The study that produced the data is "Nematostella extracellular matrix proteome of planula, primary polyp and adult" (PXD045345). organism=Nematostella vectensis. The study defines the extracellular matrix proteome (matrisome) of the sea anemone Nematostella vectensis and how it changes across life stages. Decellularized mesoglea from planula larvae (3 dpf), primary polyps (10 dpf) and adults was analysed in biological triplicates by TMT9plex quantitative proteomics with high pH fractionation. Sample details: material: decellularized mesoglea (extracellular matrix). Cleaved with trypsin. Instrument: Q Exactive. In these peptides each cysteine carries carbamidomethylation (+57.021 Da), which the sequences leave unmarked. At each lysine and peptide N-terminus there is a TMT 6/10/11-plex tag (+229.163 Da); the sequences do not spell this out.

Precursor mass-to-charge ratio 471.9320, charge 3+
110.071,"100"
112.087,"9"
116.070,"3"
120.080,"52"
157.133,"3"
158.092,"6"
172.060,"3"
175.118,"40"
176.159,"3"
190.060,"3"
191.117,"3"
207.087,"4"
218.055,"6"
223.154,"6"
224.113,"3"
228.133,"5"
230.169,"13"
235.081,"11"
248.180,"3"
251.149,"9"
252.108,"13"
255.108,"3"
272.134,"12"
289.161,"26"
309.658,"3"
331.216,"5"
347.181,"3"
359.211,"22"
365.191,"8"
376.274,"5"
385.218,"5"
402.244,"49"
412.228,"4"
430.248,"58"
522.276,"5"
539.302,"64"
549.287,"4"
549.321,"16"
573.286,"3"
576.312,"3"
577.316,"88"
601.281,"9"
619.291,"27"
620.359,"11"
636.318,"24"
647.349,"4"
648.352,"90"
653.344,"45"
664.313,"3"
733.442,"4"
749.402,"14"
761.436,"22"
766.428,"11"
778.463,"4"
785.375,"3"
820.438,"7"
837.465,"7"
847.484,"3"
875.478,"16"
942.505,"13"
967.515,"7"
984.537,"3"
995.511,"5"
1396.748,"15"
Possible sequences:
1) EAFALNHLNR: 99%
PTMs: only the fixed ones
Chemical formula: C60[13C]4H101N18[15N]O17
Calculated mass: 1412.7727 Da
Error: +1.0 ppm
Share of listed intensity explained: 86%
Bond coverage: 9 of 9
Protein match: Cilia- and flagella-associated protein 61 N-terminal domain-containing protein (NEMVEDRAFT_v1g245069, A7SG85)
Protein positions: 560-569
Species: Nematostella vectensis
Order not shown by the fragments: none
Peak annotations:
- 110.071: Imm-H
- 112.087: Imm-R-17
- 120.080: Imm-F
- 158.092: y1-17
- 175.118: y1
- 223.154: int. HL-28
- 224.113: int. NH-28
- 228.133: int. LN
- 230.169: cleaved tag
- 251.149: int. HL
- 252.108: int. NH
- 272.134: y2-17
- 289.161: y2
- 331.216: a1
- 359.211: b1
- 365.191: int. LNH
- 385.218: y3-17
- 402.244: y3
- 430.248: b2
- 522.276: y4-17
- 539.302: y4
- 549.321: a3
- 577.316: b3
- 620.359: a4
- 636.318: y5-17
- 648.352: b4
- 653.344: y5
- 733.442: a5
- 749.402: y6-17
- 761.436: b5
- 766.428: y6
- 820.438: y7-17
- 837.465: y7
- 847.484: a6
- 875.478: b6
- 967.515: y8-17
- 984.537: y8
- 995.511: b7-17